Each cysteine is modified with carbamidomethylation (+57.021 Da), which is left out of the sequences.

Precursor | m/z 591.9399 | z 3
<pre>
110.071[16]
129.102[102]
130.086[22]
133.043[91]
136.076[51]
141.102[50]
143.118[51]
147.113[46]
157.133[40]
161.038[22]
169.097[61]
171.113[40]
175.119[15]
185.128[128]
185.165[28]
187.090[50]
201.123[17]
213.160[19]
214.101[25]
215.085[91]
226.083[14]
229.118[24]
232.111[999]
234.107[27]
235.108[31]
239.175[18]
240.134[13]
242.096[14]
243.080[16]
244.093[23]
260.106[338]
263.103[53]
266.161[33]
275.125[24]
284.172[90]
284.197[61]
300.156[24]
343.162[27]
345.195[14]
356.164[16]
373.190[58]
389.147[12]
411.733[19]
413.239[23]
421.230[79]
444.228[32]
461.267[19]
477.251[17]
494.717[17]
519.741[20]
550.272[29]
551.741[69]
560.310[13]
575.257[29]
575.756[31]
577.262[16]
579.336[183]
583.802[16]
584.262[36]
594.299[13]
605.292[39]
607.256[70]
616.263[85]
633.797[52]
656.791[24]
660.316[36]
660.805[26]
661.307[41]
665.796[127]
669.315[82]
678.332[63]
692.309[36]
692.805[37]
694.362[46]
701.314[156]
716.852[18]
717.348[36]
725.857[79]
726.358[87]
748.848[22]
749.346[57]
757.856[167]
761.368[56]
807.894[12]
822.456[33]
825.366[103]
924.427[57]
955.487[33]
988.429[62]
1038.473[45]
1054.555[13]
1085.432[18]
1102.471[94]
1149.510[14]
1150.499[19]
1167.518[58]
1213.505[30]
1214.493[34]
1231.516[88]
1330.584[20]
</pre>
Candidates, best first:
- CVIAVENYM[+15.9949]QEHHK [secure]
PTMs: oxidation on M9
Chemical formula: C75H116N22O24S2
Precursor mass error: +0.3 ppm
Bonds covered: 12 of 13
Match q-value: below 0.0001
Order taken from the database: C1-V2
Ion assignments: 147.113 = y1; 284.172 = y2; 421.230 = y3; 550.272 = y4; 678.332 = y5; 825.366 = y6; 988.429 = y7; 494.717 = y7²⁺; 1102.471 = y8; 551.741 = y8²⁺; 1231.516 = y9; 616.263 = y9²⁺; 1330.584 = y10; 665.796 = y10²⁺; 701.314 = y11²⁺; 757.856 = y12²⁺; 260.106 = b2; 373.190 = b3; 444.228 = b4; 129.102 = y1-H2O; 130.086 = y1-NH3; 266.161 = y2-H2O; 660.316 = y5-H2O; 661.307 = y5-NH3; 761.368 = y6-CH4SO; 924.427 = y7-CH4SO; 1038.473 = y8-CH4SO; 519.741 = y8-CH4SO²⁺; 1167.518 = y9-CH4SO; 1213.505 = y9-H2O; 1214.493 = y9-NH3; 584.262 = y9-CH4SO²⁺; 607.256 = y9-H2O²⁺; 633.797 = y10-CH4SO²⁺; 656.791 = y10-H2O²⁺; 669.315 = y11-CH4SO²⁺; 692.309 = y11-H2O²⁺; 692.805 = y11-NH3²⁺; 725.857 = y12-CH4SO²⁺; 748.848 = y12-H2O²⁺; 749.346 = y12-NH3²⁺; 242.096 = b2-H2O; 133.043 = a1; 232.111 = a2; 345.195 = a3; 143.118 = internal AV-CO; 157.133 = internal IA-CO; 171.113 = internal AV; 185.128 = internal IA; 185.165 = internal VI-CO; 201.123 = internal VE-CO; 213.160 = internal VI; 226.083 = internal EN-H2O; 229.118 = internal VE; 244.093 = internal EN; 275.125 = internal HH; 284.197 = internal VIA; 300.156 = internal AVE; 343.162 = internal VEN; 413.239 = internal IAVE; 110.071 = imm(H); 136.076 = imm(Y); 726.358 = y12-CH4SO²⁺+i

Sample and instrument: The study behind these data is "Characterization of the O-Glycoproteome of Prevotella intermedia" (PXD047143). The sample originates from Prevotella intermedia ATCC 25611 = DSM 20706. Experimental condition: strain: ATCC 25611. The digesting enzyme was trypsin. Data were collected on Orbitrap Fusion Lumos.